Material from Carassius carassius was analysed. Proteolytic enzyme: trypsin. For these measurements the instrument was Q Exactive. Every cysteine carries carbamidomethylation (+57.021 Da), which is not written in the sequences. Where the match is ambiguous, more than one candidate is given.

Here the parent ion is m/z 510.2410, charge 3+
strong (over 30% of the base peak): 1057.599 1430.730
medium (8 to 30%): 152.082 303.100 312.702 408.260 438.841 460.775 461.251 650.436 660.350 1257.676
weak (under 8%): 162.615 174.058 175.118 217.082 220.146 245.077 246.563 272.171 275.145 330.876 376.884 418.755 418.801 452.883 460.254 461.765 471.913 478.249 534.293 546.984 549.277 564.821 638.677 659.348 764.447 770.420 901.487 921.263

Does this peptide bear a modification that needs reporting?
Yes, the following: acetylation on the N-terminus and phosphorylation on S8.

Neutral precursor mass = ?
First m/z − 1.00728, then × 3: 1527.701 Da.

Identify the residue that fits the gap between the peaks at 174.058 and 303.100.
The gap equals 129.042 and corresponds to glutamate (E), which has a residue mass of 129.043.

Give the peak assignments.
175.118,y1 +R
272.171,y2 +P
312.702,y5++ +PVR
174.058,b1 +(ac)-M
303.100,b2 +E
764.447,y7-H3PO4
460.775,y9-H3PO4++
1057.599,y10-H3PO4
564.821,y11-H3PO4++
1257.676,y12-H3PO4

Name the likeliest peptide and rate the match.
(ac)-MEAHGVAS(ph)PVRPR - 99%

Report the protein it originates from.
Phytanoyl-CoA hydroxylase-interacting protein-like isoform X1 (LOC113094586, A0A6P6P4P5, Carassius auratus), residues 1 to 13.

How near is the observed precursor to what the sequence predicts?
The mass error is -0.4 ppm, as the calculated m/z is 510.2412.

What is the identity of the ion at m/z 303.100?
The m/z 303.100 peak is b2, meaning the first 2 residues (ME), charge 1+.